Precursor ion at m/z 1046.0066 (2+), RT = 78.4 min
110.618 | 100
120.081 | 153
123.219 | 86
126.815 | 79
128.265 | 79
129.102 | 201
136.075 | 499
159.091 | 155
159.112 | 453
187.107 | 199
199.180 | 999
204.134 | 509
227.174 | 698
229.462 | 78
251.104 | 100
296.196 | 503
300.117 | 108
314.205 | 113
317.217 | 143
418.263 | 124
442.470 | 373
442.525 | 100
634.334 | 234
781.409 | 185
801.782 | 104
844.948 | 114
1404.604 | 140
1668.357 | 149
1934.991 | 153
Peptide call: IISVGDYNDFWFSETIGK
How sure: high
Not ruled out: none in contention
Molecular formula: C98H139N21O30
Error: -0.5 ppm
Bonds covered: 7 of 17
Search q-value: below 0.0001
Neutral mass: 2089.999 Da
Order not shown by the fragments: V4-W11, S13-E14, G17-K18
Fragment annotation: 120.08 F immonium, 129.10 y1-H2O, 136.08 Y immonium, 159.09 W immonium, 187.11 y2-NH3, 199.18 a2, 204.13 y2, 227.17 b2, 296.20 b3-H2O, 314.21 b3, 317.22 y3, 418.26 y4, 634.33 y6, 781.41 y7

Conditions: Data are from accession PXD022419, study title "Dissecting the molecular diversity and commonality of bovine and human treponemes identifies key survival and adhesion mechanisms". Sample conditions: material: cell pellet. Peptides were generated by digestion with trypsin. Instrument for these spectra: Q Exactive.